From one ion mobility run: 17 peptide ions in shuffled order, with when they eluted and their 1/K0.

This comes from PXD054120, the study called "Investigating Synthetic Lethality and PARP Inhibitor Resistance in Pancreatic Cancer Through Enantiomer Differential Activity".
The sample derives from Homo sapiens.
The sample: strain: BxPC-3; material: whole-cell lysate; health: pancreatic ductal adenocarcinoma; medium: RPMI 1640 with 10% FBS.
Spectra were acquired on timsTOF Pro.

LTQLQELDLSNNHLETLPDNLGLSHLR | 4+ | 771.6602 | 45.5 min | 1.017
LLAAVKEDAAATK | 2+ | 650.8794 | 20.0 min | 0.989
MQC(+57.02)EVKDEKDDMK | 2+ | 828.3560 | 13.3 min | 1.028
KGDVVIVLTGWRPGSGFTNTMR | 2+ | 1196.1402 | 41.2 min | 1.332
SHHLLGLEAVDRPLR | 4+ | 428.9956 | 26.9 min | 0.801
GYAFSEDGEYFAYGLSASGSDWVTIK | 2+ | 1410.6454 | 58.6 min | 1.364
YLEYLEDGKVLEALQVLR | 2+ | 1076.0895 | 53.2 min | 1.257
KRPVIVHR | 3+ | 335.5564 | 6.4 min | 0.686
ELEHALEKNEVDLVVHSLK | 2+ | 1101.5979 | 35.7 min | 1.286
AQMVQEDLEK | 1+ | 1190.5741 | 21.7 min | 1.197
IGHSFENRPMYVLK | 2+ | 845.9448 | 25.4 min | 1.117
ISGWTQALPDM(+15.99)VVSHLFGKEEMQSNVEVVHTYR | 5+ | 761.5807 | 48.6 min | 0.984
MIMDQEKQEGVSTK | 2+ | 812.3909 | 19.0 min | 1.056
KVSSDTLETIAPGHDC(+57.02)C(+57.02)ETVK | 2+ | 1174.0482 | 24.5 min | 1.240
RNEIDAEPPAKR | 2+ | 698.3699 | 13.0 min | 0.955
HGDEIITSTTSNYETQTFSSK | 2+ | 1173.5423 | 29.6 min | 1.218
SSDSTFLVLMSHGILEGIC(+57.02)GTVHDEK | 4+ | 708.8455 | 53.8 min | 0.989